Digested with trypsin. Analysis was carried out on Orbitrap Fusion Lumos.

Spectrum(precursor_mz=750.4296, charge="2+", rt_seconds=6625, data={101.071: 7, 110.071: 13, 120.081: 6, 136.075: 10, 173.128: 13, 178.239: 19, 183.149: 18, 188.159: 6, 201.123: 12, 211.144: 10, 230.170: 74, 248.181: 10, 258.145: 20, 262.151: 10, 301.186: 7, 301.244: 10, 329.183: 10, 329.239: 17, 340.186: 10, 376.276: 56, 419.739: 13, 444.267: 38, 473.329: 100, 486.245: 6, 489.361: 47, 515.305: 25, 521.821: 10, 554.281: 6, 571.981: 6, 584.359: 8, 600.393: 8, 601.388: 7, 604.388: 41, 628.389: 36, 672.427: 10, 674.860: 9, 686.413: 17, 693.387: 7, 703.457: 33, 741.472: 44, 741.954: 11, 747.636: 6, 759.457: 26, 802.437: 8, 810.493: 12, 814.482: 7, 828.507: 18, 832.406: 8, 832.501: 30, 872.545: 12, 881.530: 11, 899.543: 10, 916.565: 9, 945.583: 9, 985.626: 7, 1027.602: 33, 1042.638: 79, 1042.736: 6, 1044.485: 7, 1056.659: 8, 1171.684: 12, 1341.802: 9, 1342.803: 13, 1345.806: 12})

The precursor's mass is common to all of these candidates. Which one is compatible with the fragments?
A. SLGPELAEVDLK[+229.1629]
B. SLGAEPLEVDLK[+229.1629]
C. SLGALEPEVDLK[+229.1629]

B, namely SLGAEPLEVDLK[+229.1629]. How many b and y ions match? 7 for A, 12 for B and 9 for C.

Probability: 99%
Peaks accounted for: a2 173.13 | b2 201.12 | whole tag 230.17 | b3 258.15 | a4 301.19 | b4 329.18 | int(EPL) 340.19 | y1 376.28 | y2 489.36 | y7++ 521.82 | int(PLEVD) 554.28 | y3 604.39 | y4 703.46 | y5-H2O 814.48 | y5 832.50 | y6 945.58 | y7 1042.64 | y8 1171.68